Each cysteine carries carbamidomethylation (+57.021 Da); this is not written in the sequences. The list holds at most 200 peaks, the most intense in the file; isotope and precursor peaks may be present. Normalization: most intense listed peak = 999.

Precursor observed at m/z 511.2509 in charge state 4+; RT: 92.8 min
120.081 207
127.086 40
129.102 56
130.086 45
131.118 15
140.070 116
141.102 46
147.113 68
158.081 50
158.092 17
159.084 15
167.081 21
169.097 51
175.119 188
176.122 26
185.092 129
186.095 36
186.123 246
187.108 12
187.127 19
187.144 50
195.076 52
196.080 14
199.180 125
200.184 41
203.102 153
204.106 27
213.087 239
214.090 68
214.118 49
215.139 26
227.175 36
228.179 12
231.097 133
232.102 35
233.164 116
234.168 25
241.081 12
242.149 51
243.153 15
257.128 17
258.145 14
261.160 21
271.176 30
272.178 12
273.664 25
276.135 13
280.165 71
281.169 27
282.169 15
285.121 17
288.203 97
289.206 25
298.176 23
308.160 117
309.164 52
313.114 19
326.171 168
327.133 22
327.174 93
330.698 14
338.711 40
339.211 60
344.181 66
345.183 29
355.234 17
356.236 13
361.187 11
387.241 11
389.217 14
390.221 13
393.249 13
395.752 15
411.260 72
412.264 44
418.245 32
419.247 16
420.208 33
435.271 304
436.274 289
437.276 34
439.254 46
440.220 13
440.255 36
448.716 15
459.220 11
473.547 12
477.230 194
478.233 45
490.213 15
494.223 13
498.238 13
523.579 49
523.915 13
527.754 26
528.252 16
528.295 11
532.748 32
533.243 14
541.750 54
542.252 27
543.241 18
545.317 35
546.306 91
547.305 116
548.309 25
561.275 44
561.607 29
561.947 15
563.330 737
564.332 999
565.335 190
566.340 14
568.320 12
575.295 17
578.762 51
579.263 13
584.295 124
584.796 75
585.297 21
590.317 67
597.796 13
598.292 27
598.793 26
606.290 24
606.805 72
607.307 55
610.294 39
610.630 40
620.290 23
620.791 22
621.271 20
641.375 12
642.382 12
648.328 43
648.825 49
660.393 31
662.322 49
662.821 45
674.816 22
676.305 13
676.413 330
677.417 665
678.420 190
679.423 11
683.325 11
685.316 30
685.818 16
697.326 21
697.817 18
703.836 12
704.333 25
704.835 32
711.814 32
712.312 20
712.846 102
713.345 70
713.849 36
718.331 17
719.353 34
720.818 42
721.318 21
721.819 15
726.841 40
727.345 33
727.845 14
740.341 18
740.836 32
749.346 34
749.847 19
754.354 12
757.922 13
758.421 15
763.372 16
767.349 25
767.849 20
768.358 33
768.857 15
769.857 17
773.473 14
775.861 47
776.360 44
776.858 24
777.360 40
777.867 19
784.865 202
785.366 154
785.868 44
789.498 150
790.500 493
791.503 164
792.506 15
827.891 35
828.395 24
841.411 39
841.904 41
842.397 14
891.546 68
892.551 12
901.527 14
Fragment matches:
147.113	y1
420.208	y4
477.230	y5
590.317	y6
543.241	y10++
578.762	y11++
685.316	y13++
749.346	y14++
784.865	y15++
841.411	y16++
214.118	b2
361.187	b3
129.102	y1-H2O
130.086	y1-NH3
258.145	y2-H2O
459.220	y5-H2O
676.305	y13-H2O++
740.341	y14-H2O++
740.836	y14-NH3++
775.861	y15-H2O++
186.123	a2
120.081	F immonium
187.127	a2 M+1
478.233	y5 M+1
579.263	y11++ M+1
685.818	y13++ M+1
749.847	y14++ M+1
776.360	y15-H2O++ M+1
776.858	y15-H2O++ M+2
777.360	y15-H2O++ M+3
785.366	y15++ M+1
785.868	y15++ M+2
Proposed sequence: NVFIAQNVASLQELGGSEK with a calcium ion in place of two protons (+37.947 Da); the site is not settled
Estimated probability: 75%
Other candidates: anything else (confidence 25%)
Observed mass: 2040.974 Da

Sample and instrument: Proteins were proteolysed with trypsin. Spectra were acquired by HCD fragmentation; the instrument was Orbitrap Exploris 480.